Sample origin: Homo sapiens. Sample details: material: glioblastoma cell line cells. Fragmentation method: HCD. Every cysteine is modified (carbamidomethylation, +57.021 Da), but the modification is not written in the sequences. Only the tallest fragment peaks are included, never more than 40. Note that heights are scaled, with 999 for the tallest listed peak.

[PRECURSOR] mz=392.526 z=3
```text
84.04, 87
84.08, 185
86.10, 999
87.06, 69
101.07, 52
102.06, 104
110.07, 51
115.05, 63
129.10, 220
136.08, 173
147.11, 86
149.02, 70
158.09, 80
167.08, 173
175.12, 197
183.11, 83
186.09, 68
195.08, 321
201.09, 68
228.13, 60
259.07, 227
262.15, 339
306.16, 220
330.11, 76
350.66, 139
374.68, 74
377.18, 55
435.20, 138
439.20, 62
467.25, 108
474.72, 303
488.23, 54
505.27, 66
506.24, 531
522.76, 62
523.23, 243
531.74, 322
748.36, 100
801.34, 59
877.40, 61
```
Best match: LNAENEKDSR
Confidence in the match: 99%
Lower-ranked matches: -
Calculated mass: 1174.5578 Da | Share of listed intensity explained: 55% | Bond coverage: 8 of 9 | Protein: Autophagy-related protein 16-1 (ATG16L1, Q676U5) | Position in protein: 205-214 | Observed mass: 1174.556 Da
What each peak is:
- 175.12: y1
- 262.15: y2
- 377.18: y3
- 505.27: y4
- 748.36: y6
- 374.68: y6^2
- 877.40: y7
- 439.20: y7^2
- 474.72: y8^2
- 531.74: y9^2
- 228.13: b2
- 158.09: y1-17
- 523.23: y9-17^2
- 186.09: int. NA
- 201.09: int. AE
- 84.04: imm E-18
- 84.08: imm K-17
- 86.10: imm L/I
- 87.06: imm N
- 102.06: imm E